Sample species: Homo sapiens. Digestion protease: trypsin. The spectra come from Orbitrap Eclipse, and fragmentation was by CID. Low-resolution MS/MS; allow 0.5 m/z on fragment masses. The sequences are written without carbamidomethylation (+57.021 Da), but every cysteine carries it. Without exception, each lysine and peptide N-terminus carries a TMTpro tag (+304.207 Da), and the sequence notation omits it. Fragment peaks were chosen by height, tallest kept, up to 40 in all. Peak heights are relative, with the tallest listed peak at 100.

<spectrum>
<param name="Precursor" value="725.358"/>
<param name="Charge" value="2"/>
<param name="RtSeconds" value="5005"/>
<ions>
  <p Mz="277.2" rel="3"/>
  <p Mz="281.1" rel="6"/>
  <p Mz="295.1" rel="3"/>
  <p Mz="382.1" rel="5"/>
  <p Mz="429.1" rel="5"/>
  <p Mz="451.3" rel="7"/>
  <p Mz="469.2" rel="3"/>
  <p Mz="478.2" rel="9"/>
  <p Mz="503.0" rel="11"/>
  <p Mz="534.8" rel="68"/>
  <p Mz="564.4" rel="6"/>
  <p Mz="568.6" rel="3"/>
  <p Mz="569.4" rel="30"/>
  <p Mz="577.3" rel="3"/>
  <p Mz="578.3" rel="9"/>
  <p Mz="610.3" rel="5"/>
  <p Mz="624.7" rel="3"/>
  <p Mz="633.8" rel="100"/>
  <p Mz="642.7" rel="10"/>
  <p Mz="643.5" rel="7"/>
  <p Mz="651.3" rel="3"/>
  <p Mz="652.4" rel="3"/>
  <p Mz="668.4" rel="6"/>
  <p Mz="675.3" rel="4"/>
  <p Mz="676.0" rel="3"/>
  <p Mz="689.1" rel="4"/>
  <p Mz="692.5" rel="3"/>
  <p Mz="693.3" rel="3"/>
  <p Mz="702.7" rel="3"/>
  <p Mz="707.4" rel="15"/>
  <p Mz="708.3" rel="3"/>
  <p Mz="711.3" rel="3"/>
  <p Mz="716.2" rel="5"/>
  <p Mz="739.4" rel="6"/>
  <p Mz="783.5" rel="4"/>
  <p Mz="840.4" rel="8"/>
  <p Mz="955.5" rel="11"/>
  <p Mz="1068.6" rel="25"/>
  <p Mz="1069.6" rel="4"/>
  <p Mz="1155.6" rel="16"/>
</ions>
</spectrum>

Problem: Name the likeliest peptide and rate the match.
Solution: DFTATDLSEF 99%

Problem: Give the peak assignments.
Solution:
y2 295.1
y3 382.1
y5 610.3
b3 668.4
b4 739.4
b5 840.4
b6 955.5
b7 1068.6
b8 1155.6
y2-H2O 277.2
y4-NH3 478.2
y6-H2O 693.3
b7 13C 1069.6

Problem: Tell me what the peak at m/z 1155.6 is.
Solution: Ion: b8. m/z: 1155.6. Corresponds to the first 8 residues (DFTATDLS), charge 1+.

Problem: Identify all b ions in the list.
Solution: b3, b4, b5, b6, b7 and b8.

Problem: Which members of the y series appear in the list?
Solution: y2, y3 and y5.

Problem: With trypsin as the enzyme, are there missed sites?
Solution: No missed sites.